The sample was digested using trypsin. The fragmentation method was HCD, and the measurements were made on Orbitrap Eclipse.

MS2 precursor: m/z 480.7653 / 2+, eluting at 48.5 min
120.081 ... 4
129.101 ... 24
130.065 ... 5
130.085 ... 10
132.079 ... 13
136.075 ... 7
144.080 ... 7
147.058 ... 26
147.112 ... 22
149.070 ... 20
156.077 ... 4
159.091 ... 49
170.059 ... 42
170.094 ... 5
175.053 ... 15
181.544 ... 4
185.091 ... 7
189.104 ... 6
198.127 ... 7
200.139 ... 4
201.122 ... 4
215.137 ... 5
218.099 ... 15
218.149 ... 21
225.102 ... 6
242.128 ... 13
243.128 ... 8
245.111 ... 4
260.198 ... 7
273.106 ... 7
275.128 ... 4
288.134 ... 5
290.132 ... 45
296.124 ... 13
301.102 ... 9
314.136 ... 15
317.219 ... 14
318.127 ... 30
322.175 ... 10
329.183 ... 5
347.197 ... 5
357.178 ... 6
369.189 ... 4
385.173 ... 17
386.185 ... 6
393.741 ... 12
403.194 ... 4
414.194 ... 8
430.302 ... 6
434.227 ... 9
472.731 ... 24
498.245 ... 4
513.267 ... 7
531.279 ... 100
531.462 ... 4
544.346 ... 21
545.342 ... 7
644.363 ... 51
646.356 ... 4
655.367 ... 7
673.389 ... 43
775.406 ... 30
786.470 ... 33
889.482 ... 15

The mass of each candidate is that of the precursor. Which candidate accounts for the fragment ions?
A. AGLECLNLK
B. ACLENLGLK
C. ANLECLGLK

Choice B, ACLENLGLK. Matched fragment ions of the b and y series: 3 for A, 11 for B and 5 for C.

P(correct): 0.99
Fragment matches: [(147.11, "y(1)"), (260.20, "y(2)"), (317.22, "y(3)"), (430.30, "y(4)"), (544.35, "y(5)"), (673.39, "y(6)"), (786.47, "y(7)"), (393.74, "y(7)^2"), (889.48, "y(8)"), (175.05, "b(2)"), (288.13, "b(3)"), (129.10, "y(1)-18"), (130.09, "y(1)-17"), (655.37, "y(6)-18"), (147.06, "a(2)"), (357.18, "internal LEN")]